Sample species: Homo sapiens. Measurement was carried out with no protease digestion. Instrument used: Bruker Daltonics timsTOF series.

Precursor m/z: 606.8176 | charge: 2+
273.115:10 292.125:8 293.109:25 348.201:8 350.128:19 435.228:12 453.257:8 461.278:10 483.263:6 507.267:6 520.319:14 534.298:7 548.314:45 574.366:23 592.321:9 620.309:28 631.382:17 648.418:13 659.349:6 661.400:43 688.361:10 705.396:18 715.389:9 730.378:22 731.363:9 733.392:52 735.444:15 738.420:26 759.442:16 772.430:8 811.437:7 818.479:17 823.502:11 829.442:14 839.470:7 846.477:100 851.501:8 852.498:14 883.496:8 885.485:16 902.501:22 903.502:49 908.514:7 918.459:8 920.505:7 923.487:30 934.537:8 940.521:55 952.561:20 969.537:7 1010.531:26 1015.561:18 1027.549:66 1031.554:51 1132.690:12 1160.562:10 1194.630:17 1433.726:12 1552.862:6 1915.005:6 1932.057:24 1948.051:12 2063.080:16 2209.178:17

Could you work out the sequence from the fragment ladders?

The uncharged mass of the precursor at m/z 606.8176 (2+) is 1211.621 Da.

y ladder, read from the C-terminal end, beginning with water plus a proton (19.018):
y ion 730.378: +711.360 = a stretch of undetermined residues
y ion 940.521: +210.143 = a gap, perhaps L/I + P
y ion 1027.549: +87.028 = S
Step from the final y ion to the whole peptide (MH+): 185.08 = a gap, perhaps A + N, or G + Q

In the b series, reading runs from the N-terminus and begins at a proton (1.007):
b ion 273.115: +272.108 = a stretch of undetermined residues
b ion 620.309: +347.194 = a stretch of undetermined residues
b ion 733.392: +113.083 = L/I
b ion 846.477: +113.085 = L/I
b ion 903.502: +57.025 = G
b ion 1031.554: +128.052 = Q
Gap from the last b ion to MH+ - H2O: 163.06 = Y

Between the cleavages of b 620.309 and y 730.378, by the precursor mass: 137.05 = H

Sequence with mass gaps: [gap 185.08]S[gap 210.143]HLLGQY. Mass does not tell L from I, so L stands for either.

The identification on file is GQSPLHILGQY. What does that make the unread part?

Gap 185.08 -> GQ (185.080)
Gap 210.143 -> PL (210.137)
Its calculated mass is 1211.630 Da, and the precursor gives 1211.621.

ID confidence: high
Peaks accounted for:
b3 273.12
y2-H2O 292.13
y2-NH3 293.11
int(PLH) 348.20
y3-NH3 350.13
int(SPLH) 435.23
int(PLHI) 461.28
b10-H2O^2 507.27
int(PLHIL) 574.37
a6 592.32
b6 620.31
int(PLHILG) 631.38
a7 705.40
b7-H2O 715.39
y6 730.38
b7 733.39
a8 818.48
b8-NH3 829.44
b8 846.48
b9-H2O 885.49
b9 903.50
y8-NH3 923.49
y8 940.52
y9-NH3 1010.53
y9 1027.55
b10 1031.55